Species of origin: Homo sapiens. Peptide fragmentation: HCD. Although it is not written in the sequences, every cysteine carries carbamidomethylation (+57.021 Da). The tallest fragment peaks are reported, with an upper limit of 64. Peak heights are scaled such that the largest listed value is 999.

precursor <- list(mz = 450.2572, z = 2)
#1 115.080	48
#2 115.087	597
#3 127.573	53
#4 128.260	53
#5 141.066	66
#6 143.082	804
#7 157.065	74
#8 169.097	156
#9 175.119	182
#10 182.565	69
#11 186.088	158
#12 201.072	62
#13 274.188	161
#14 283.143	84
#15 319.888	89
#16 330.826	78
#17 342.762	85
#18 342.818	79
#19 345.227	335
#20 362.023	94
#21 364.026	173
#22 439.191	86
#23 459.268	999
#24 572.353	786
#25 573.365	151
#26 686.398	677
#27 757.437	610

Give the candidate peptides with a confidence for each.
AAANLNAVR
Match confidence: very strong, 99%
Competing matches: -

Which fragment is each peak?
a2 (115.087), b2 (143.082), y1 (175.119), int AN (186.088), y2 (274.188), y3 (345.227), y4 (459.268), y5 (572.353), y6 (686.398), y7 (757.437)

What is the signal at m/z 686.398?
The ion y6 accounts for m/z 686.398: the last 6 residues (NLNAVR), charge 1+.

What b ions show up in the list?
b2.

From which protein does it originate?
Mitotic-spindle organizing protein 1 (MZT1, Q08AG7), residues 14 to 22.

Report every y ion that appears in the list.
y1, y2, y3, y4, y5, y6 and y7.